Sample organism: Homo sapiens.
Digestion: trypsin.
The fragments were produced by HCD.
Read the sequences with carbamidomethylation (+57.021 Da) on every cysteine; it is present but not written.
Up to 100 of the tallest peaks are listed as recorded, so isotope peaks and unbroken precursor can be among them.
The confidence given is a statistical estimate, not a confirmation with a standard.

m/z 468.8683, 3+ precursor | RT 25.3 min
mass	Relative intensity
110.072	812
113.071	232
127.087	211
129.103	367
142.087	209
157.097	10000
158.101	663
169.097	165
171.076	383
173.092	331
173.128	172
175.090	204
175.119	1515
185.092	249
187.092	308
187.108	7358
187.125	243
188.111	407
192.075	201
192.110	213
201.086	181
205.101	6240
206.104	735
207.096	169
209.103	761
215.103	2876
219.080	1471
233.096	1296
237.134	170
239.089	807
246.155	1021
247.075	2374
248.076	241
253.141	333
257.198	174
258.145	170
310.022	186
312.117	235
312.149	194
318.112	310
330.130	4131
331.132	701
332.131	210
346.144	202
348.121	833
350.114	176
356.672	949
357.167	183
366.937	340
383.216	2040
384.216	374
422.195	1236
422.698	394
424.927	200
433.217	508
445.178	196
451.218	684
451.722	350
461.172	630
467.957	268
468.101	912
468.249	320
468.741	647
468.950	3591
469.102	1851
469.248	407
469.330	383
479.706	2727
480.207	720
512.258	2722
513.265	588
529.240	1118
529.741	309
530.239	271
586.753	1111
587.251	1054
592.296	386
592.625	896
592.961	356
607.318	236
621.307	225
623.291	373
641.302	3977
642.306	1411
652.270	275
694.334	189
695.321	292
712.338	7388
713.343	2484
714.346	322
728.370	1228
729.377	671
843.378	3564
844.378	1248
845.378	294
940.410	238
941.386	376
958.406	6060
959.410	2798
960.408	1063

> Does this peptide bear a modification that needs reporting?
No modification to report.

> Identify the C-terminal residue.
Residue: arginine (R).

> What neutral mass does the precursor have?
Result 1403.583 Da; calc: (m/z − 1.00728) × 3.

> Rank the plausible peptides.
TMDVDMAEEHAR - very strong

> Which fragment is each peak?
imm(H) (110.072) | internal AE-CO (173.092) | y1 (175.119) | internal DV-CO (187.108) | internal DV-CO M+1 (188.111) | y3++ (192.110) | internal AE (201.086) | a2 (205.101) | a2 M+1 (206.104) | internal HA (209.103) | internal DV (215.103) | internal MD-CO (219.080) | b2 (233.096) | y2 (246.155) | internal MD (247.075) | internal MD M+1 (248.076) | y5-H2O++ (312.149) | internal DMA (318.112) | internal DVD (330.130) | internal DVD M+1 (331.132) | internal MDV (346.144) | b3 (348.121) | y6++ (356.672) | y3 (383.216) | y3 M+1 (384.216) | y7++ (422.195) | y7++ M+1 (422.698) | internal MDVD (461.172) | y8++ (479.706) | y8++ M+1 (480.207) | y4 (512.258) | y4 M+1 (513.265) | y9++ (529.240) | y9++ M+1 (529.741) | y9++ M+2 (530.239) | y10++ (586.753) | y10++ M+1 (587.251) | y5-H2O (623.291) | y5 (641.302) | y5 M+1 (642.306) | y11++ (652.270) | y6-H2O (694.334) | y6 (712.338) | y6 M+1 (713.343) | y6 M+2 (714.346) | y7 (843.378) | y7 M+1 (844.378) | y7 M+2 (845.378) | y8-NH3 (941.386) | y8 (958.406) | y8 M+1 (959.410) | y8 M+2 (960.408)

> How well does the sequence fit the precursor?
The mass error is +1.5 ppm, as the calculated m/z is 468.8676.

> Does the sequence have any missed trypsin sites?
No.

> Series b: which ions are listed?
b2 and b3.

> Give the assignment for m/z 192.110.
At m/z 192.110 the ion is y3++, which denotes the last 3 residues (HAR), charge 2+.